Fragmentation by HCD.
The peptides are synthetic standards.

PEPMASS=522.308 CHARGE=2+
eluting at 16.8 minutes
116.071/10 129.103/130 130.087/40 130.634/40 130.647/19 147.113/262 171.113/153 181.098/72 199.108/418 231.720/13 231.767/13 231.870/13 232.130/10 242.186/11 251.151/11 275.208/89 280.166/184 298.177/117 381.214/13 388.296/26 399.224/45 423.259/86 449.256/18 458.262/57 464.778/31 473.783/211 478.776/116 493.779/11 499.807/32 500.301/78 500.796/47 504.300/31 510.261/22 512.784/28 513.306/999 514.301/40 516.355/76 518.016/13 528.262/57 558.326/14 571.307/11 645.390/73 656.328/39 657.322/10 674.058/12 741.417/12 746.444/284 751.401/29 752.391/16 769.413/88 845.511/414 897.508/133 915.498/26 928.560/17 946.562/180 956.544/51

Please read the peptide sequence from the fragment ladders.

The precursor at m/z 522.308 with charge 2+ has a neutral mass of 1042.601 Da.

The y ions, taken from the C-terminus, build up from water plus a proton (19.018):
y1 147.113: +128.095 = K
y2 275.208: +128.095 = K
y3 388.296: +113.088 = L/I
y4 516.355: +128.059 = Q
y5 645.390: +129.035 = E
y6 746.444: +101.054 = T
y7 845.511: +99.067 = V
y8 946.562: +101.051 = T
From the last y ion to the intact peptide (MH+): 97.05 = P

b series | from N-terminus | start H+ (1.007):
b2 199.108: +198.101 = a gap that fits P + T (order open)
b3 298.177: +99.069 = V
b4 399.224: +101.047 = T
b5 528.262: +129.038 = E
b6 656.328: +128.066 = Q
b7 769.413: +113.085 = L/I
b8 897.508: +128.095 = K
From the end of the b ladder to the whole peptide (MH+, less water): 128.09 = K

Spectrum assigned to PTVTEQLKK (calc. 1042.602 Da). The steps do not tell L from I, so the letters chosen there are not shown by the ladders.

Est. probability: 99%
Assigned peaks: 129.103 -> y1-18, 130.087 -> y1-17, 147.113 -> y1, 171.113 -> a2, 181.098 -> b2-18, 199.108 -> b2, 242.186 -> internal-LK, 275.208 -> y2, 280.166 -> b3-18, 298.177 -> b3, 381.214 -> b4-18, 388.296 -> y3, 399.224 -> b4, 423.259 -> y7^2+, 449.256 -> b8^2+, 464.778 -> y8-18^2+, 473.783 -> y8^2+, 510.261 -> b5-18, 513.306 -> p-18^2+, 516.355 -> y4, 528.262 -> b5, 645.390 -> y5, 656.328 -> b6, 741.417 -> a7, 746.444 -> y6, 751.401 -> b7-18, 752.391 -> b7-17, 769.413 -> b7, 845.511 -> y7, 897.508 -> b8, 928.560 -> y8-18, 946.562 -> y8